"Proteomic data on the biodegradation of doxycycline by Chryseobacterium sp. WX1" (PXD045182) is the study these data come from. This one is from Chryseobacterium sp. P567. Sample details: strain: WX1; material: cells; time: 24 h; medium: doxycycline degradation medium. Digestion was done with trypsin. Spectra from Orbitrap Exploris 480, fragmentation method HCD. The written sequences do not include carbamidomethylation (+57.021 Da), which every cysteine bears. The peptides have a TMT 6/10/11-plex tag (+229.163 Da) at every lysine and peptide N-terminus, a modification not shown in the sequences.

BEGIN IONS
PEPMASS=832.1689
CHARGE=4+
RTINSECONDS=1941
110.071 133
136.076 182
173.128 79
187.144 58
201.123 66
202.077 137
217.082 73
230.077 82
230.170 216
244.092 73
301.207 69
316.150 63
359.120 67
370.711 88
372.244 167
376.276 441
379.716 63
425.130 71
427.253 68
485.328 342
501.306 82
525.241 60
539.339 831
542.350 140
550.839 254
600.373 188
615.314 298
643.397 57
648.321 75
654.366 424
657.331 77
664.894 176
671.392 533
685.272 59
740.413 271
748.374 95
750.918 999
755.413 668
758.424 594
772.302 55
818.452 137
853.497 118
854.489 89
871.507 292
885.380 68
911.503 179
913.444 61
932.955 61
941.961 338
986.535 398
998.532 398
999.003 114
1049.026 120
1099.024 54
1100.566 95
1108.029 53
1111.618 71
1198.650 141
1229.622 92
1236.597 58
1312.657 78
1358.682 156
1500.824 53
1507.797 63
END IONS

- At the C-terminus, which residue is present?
  Lysine [K].

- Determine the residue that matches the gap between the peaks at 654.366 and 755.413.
  The distance between the peaks is 101.047, which fits the residue mass of threonine (T), 101.048.

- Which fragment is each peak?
  y1 at 376.276, y2 at 539.339, y3 at 654.366, y4 at 755.413, y5 at 854.489, y6 at 911.503, y7 at 998.532, y8 at 1111.618, y9 at 1198.650, y10 at 1358.682, y11^2 at 748.374, y15^2 at 913.444, y16^2 at 941.961, y18^2 at 1049.026, b1 at 301.207, b2 at 372.244, b3 at 485.328, b4 at 542.350, b5 at 671.392, b6 at 758.424, b7 at 871.507, b8 at 986.535, b10 at 1229.622, b20^2 at 1108.029, b23^2 at 1236.597, y16-H2O^2 at 932.955, b6-H2O at 740.413, b7-H2O at 853.497, b11-H2O at 1312.657, b20-H2O^2 at 1099.024, a5 at 643.397, int(SI-CO) at 173.128, int(SI) at 201.123, int(ES) at 217.082, int(DN) at 230.077, int(NE) at 244.092, int(SID) at 316.150, int(DNE) at 359.120, H immonium at 110.071, Y immonium at 136.076, tag ion at 230.170

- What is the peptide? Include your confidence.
  AAIGESIDNETLGGATTHCSISGVTDYK (0.99)